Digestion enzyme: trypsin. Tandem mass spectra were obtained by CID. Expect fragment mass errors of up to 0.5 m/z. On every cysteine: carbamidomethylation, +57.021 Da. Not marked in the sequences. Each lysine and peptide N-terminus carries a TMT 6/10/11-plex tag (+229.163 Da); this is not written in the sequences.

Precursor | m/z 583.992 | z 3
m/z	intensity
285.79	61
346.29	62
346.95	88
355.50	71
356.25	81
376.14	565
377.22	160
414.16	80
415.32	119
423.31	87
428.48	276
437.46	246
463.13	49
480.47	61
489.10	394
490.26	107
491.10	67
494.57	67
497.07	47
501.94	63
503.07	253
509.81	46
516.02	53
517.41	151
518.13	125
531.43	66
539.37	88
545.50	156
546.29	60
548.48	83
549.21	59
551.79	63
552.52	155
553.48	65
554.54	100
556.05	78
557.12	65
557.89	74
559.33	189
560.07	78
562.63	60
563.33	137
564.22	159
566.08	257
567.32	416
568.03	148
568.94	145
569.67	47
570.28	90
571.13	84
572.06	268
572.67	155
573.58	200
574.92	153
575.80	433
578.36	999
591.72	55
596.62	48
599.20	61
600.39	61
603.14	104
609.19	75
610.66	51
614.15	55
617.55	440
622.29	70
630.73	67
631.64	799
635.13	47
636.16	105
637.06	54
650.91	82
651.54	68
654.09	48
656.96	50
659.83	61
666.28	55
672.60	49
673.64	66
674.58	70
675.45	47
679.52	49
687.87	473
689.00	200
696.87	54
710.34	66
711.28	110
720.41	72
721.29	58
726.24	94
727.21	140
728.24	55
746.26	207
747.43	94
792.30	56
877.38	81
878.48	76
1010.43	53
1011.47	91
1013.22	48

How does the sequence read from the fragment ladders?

Precursor record: m/z 583.992 | charge 3+ | neutral mass 1748.954 Da.

Reading from the C-terminal end, the y series starts at water plus a proton (19.018):
y1 376.14: +357.12 = K(+229.16)
y2 489.10: +112.96 = L/I
y3 617.55: +128.45 = Q
y4 746.26: +128.71 = E
y5 877.38: +131.12 = M
Intact peptide (MH+) less the final y ion: 872.58 = a gap (residues unknown)

In the b series, reading runs from the N-terminus and begins at a proton (1.007):
b ion 609.19: +608.18 = a gap (residues unknown)
b ion 710.34: +101.15 = T

b 710.34 plus y 877.38 differs from the neutral mass plus two protons by 163.25 = Y

Result: {608.18}TYMEQLK, incomplete where a mass is shown. Any L could be I.

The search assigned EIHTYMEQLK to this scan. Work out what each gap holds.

608.18: [TMT6plex]-EIH, 608.349 by calculation
Peptide mass: 1748.954 Da (calculated).

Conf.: 0.99
Annotation: 376.14 y1, 489.10 y2, 617.55 y3, 746.26 y4, 877.38 y5, 609.19 b3, 710.34 b4, 437.46 b5++, 503.07 b6++, 567.32 b7++, 631.64 b8++, 687.87 b9++, 377.22 y1 13C, 490.26 y2 13C, 747.43 y4 13C